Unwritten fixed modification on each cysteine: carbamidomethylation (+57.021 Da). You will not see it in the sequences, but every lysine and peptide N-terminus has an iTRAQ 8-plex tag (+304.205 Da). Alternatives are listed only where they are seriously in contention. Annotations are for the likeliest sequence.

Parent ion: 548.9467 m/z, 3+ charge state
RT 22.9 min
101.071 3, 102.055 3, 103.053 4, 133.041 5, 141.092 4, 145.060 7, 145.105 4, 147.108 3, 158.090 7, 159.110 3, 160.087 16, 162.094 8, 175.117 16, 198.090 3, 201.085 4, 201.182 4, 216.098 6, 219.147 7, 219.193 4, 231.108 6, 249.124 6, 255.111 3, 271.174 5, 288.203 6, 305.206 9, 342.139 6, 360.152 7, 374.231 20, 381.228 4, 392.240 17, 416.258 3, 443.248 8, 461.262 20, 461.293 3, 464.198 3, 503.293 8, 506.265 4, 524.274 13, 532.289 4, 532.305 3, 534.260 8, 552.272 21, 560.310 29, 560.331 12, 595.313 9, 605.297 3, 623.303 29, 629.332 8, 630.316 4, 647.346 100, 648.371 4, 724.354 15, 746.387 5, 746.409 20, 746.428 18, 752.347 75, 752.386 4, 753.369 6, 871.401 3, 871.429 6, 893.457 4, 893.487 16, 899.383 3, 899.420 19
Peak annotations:
175.117  y1 +R
288.203  y2 +L
416.258  y3 +Q
503.293  y4 +S
560.310  y5 +G
647.346  y6 +S
746.409  y7 +V
893.487  y8 +F
392.240  b1 +S
552.272  b2 +C
623.303  b3 +A
752.347  b4 +E
899.420  b5 +F
158.090  y1-NH3
271.174  y2-NH3
629.332  y6-H2O
630.316  y6-NH3
534.260  b2-H2O
605.297  b3-H2O
524.274  a2
595.313  a3
724.354  a4
145.060  int(SG)
201.085  int(AE)
216.098  int(SQ)
101.071  immonium Q
102.055  immonium E
133.041  immonium C(cam)
Peptide matches:
- SCAEFVSGSQLR, probability 99%
Elemental formula: C62[13C]7H113N20[15N]O23S; Theoretical neutral mass: 1643.8244 Da; Share of listed intensity explained: 67%; Order taken from the database: none

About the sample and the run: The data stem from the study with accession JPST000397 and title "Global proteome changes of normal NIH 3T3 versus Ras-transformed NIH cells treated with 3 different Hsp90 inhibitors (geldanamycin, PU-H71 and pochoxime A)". The sample is from Mus musculus. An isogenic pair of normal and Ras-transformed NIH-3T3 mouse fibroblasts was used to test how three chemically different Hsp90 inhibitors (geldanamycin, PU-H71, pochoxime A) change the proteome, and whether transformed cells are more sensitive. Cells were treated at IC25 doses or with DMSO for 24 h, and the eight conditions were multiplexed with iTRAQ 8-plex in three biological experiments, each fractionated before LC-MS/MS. Conditions of this sample: material: cultured fibroblast cells; time: 24 h treatment; medium: DMEM with 10% fetal bovine serum; mixed in run: normal NIH-3T3 and Ras-transformed NIH-3T3 cells treated with vehicle (DMSO), geldanamycin, PU-H71 or pochoxime A. Cleavage enzyme: trypsin. These spectra were measured on TripleTOF 5600.